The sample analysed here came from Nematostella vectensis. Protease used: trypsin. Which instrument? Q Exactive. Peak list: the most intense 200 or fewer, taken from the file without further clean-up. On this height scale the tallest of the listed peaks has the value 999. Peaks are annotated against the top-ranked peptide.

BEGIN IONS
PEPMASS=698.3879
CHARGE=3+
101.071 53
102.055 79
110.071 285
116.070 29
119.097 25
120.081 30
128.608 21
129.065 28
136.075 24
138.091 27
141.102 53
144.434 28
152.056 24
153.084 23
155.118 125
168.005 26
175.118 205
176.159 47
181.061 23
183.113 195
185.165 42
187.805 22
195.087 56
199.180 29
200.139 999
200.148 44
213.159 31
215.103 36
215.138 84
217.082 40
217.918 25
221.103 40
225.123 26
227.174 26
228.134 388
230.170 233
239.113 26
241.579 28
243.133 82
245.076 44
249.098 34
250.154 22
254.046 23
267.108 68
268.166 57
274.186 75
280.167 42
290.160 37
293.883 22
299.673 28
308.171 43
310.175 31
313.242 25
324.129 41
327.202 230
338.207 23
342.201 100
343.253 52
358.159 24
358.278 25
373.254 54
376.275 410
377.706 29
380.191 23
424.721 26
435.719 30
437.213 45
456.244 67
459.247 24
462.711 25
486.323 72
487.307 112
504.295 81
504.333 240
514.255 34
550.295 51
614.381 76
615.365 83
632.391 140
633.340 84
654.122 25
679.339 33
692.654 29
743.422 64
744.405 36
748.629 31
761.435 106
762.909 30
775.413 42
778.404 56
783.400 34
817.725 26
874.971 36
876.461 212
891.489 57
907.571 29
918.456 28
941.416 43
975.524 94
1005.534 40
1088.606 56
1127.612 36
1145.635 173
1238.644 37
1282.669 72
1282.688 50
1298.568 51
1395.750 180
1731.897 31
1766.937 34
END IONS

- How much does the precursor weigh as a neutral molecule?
  Applying (m/z − 1.00728) × 3 yields 2092.142 Da.

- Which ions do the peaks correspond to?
  * 376.28 = y(1)
* 504.33 = y(2)
* 632.39 = y(3)
* 761.44 = y(4)
* 876.46 = y(5)
* 975.52 = y(6)
* 1088.61 = y(7)
* 1145.64 = y(8)
* 1282.69 = y(9)
* 762.91 = y(11)++
* 1766.94 = y(13)
* 228.13 = b(2)
* 327.20 = b(3)
* 456.24 = b(4)
* 1005.53 = b(9)
* 486.32 = y(2)-H2O
* 487.31 = y(2)-NH3
* 614.38 = y(3)-H2O
* 615.37 = y(3)-NH3
* 743.42 = y(4)-H2O
* 744.41 = y(4)-NH3
* 633.34 = y(9)-NH3++
* 874.97 = y(13)-H2O++
* 310.18 = b(3)-NH3
* 200.14 = a(2)
* 185.17 = internal LV-CO
* 195.09 = internal HG
* 199.18 = internal II-CO
* 213.16 = internal LV
* 215.10 = internal VD
* 215.14 = internal EI-CO
* 217.08 = internal DE-CO
* 225.12 = internal EI-H2O
* 227.17 = internal II
* 239.11 = internal EH-CO
* 243.13 = internal EI
* 245.08 = internal DE
* 249.10 = internal EH-H2O
* 267.11 = internal EH
* 308.17 = internal HGL
* 324.13 = internal EHG
* 342.20 = internal LVE
* 380.19 = internal IEH
* 437.21 = internal IEHG
* 101.07 = Imm-Q
* 102.06 = Imm-E
* 110.07 = Imm-H
* 230.17 = cleaved tag

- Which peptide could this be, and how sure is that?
  1. NLVEIIEHGLVDEQQK[+229.1629] - 99%

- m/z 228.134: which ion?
  The peak at m/z 228.134 belongs to b(2), i.e. the first 2 residues (NL), charge 1+.